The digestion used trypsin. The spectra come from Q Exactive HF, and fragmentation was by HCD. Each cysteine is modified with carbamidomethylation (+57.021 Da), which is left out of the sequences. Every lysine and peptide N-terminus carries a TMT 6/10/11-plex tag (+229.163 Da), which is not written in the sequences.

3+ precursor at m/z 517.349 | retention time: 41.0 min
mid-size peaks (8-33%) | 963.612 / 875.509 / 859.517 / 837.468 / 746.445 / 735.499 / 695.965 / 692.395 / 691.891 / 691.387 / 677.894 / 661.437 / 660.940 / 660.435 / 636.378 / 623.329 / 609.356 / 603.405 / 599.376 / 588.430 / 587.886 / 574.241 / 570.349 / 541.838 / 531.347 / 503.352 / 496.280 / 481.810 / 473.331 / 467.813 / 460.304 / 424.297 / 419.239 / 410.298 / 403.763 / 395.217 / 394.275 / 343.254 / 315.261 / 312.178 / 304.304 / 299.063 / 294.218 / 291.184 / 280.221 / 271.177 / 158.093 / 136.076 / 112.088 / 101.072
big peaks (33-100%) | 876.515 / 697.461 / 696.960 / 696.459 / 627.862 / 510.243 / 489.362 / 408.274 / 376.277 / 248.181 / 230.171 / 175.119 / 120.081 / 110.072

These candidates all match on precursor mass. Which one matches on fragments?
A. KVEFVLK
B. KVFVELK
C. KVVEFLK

Select A (KVEFVLK). Matched b and y ions stand at 10 for A, 6 for B and 6 for C.

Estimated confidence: 99%
Matched peaks: imm F (120.08) | whole tag (230.17) | b1^2+ (294.22) | y1 (376.28) | b3^2+ (408.27) | b4^2+ (481.81) | y2 (489.36) | b5^2+ (531.35) | b6^2+ (587.89) | y3 (588.43) | y4 (735.50) | y6 (963.61)